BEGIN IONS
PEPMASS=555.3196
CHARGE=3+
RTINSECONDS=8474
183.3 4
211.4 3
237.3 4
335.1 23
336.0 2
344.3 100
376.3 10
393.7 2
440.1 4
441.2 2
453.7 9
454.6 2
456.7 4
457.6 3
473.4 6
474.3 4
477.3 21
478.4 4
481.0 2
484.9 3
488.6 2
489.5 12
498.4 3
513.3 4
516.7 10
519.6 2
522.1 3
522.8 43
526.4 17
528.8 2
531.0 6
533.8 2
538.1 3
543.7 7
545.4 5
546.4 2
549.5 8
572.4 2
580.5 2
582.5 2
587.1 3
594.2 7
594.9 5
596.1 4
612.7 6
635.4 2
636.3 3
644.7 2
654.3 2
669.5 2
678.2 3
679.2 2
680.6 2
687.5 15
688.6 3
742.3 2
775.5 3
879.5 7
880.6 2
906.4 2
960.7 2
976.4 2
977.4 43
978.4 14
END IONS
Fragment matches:
y1+	376.3
y2+	477.3
y4+	687.5
y4++	344.3
y7++	456.7
b6+	906.4
b6++	453.7
b7+	977.4
b7++	489.5
b4-H3PO4+	654.3
b7-H3PO4+	879.5
b9-H3PO4++	545.4
precursor-H3PO4+++	522.8
precursor-H2O+++	549.5
y2+ 13C	478.4
y4+ 13C	688.6
b7-H3PO4+ 13C	880.6
b7+ 13C	978.4
Proposed peptide: (+229.16)-ELLS(+79.97)PGAPLTK(+229.16) - confident
Modifications: a TMT 6/10/11-plex tag on the N-terminus, phosphorylation on S4 and a TMT 6/10/11-plex tag on K11
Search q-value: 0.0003
Organism: Mus musculus
Order taken from the database: E1-S4, P5-G6, P8-L9

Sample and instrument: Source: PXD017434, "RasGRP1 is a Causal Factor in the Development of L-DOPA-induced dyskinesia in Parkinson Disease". Taxonomy: Mus musculus. Sample details: material: striatum; treatment: L-DOPA; extract: phosphopeptide enrichment (Fe-NTA). Protein digestion was performed with trypsin. The instrument in this experiment was Orbitrap Fusion; ions were fragmented by CID. The fragment scans are low resolution (about ±0.5 m/z).